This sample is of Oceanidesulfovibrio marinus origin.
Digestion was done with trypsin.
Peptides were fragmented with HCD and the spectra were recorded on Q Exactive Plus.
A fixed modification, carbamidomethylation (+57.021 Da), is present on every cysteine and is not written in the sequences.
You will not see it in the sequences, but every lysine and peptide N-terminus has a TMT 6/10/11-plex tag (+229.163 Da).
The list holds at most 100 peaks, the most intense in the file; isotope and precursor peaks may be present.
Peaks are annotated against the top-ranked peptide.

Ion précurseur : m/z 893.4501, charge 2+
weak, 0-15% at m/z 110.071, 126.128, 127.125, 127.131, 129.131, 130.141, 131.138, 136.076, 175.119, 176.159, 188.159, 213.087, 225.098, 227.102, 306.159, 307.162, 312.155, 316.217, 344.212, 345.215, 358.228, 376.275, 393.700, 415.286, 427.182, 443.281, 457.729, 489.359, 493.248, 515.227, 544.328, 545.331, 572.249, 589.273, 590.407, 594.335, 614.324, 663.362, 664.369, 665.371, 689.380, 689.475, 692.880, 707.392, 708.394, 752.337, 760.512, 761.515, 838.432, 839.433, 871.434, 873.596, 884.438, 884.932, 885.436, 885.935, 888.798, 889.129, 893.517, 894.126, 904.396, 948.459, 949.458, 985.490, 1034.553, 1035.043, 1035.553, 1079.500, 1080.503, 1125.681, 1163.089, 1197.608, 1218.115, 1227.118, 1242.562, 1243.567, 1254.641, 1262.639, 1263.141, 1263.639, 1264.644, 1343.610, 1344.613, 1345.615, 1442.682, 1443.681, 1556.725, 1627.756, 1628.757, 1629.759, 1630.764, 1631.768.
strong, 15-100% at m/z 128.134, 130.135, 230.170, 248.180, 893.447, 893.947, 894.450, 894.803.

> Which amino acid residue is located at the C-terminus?
Arginine, symbol R.

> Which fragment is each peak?
y(1) = 175.119, y(2) = 306.159, y(5) = 589.273, y(6) = 752.337, y(8) = 948.459, y(9) = 1079.500, y(10) = 1242.562, y(11) = 1343.610, y(12) = 1442.682, b(1) = 344.212, b(2) = 443.281, b(3) = 544.328, b(4) = 707.392, b(5) = 838.432, b(7) = 1034.553, b(8) = 1197.608, b(9) = 1254.641, y(4)-NH3 = 515.227, y(5)-NH3 = 572.249, b(4)-H2O = 689.380, a(1) = 316.217, a(2) = 415.286, prec-H2O 2+ = 884.438, prec-NH3 2+ = 884.932, prec 2+ = 893.447, internal PE = 227.102, imm Y = 136.076, intact tag = 230.170, tag reporter = 126.128, tag reporter = 127.125, tag reporter = 127.131, tag reporter = 128.134, tag reporter = 129.131, tag reporter = 130.135, tag reporter = 130.141, tag reporter = 131.138, y(2) isotope = 307.162, b(1) isotope = 345.215, b(3) isotope = 545.331, b(4) isotope = 708.394, b(5) isotope = 839.433, prec-NH3 2+ isotope = 885.436, prec-NH3 2+ 2nd isotope = 885.935, prec 2+ isotope = 893.947, prec 2+ 2nd isotope = 894.450, y(8) isotope = 949.458, b(7) isotope = 1035.553, y(9) isotope = 1080.503, y(10) isotope = 1243.567, y(11) isotope = 1344.613, y(11) 2nd isotope = 1345.615, y(12) isotope = 1443.681

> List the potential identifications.
NVTYMPVYGPEMR
Chance of being right: 99%

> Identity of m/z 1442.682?
That's y(12) at m/z 1442.682, in other words the last 12 residues (VTYMPVYGPEMR), charge 1+.

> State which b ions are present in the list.
b1, b2, b3, b4, b5, b7, b8 and b9.

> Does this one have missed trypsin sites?
Count: 0.

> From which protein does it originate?
2-oxoacid:ferredoxin oxidoreductase subunit gamma (DQK91_04195, A0A6P1ZJW5), residues 34 to 46.